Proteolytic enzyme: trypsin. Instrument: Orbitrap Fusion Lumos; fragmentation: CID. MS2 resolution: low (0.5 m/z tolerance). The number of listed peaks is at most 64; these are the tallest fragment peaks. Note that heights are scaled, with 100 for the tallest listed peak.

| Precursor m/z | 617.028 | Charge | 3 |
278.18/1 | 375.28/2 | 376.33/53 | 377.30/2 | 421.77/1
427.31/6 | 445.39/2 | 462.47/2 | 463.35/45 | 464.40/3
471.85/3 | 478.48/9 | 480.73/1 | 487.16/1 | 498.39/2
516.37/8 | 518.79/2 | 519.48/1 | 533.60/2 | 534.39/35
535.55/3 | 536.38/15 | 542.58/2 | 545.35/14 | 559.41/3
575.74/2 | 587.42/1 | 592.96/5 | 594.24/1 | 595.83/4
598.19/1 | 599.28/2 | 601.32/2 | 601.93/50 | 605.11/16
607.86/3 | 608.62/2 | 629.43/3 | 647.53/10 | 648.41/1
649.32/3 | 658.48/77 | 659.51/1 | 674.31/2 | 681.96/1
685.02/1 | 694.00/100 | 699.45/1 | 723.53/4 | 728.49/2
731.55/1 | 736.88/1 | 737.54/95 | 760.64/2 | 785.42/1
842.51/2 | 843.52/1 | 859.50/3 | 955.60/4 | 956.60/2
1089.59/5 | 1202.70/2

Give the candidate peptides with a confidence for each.
[+229.1629]-LASTEQTELLASK[+229.1629]
Conf.: secure, 99%

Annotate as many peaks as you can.
376.33 -> y1 | 463.35 -> y2 | 534.39 -> y3 | 647.53 -> y4 | 859.50 -> b6 | 1089.59 -> b8 | 545.35 -> b8 2+ | 1202.70 -> b9 | 601.93 -> b9 2+ | 658.48 -> b10 2+ | 694.00 -> b11 2+ | 737.54 -> b12 2+ | 516.37 -> y3-H2O | 629.43 -> y4-H2O | 842.51 -> b6-NH3 | 471.85 -> b7-H2O 2+ | 536.38 -> b8-H2O 2+ | 592.96 -> b9-H2O 2+ | 649.32 -> b10-H2O 2+ | 728.49 -> b12-H2O 2+ | 377.30 -> y1 isotope | 464.40 -> y2 isotope | 535.55 -> y3 isotope | 648.41 -> y4 isotope | 843.52 -> b6-NH3 isotope

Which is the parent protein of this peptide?
CDK5 regulatory subunit-associated protein 2 (CDK5RAP2, Q96SN8), residues 695 to 707.

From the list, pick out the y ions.
y1, y2, y3 and y4.

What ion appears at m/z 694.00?
Ion b11 2+ is the peak at m/z 694.00: the first 11 residues (LASTEQTELLA), charge 2+.

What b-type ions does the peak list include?
b6, b8, b9, b10, b11 and b12.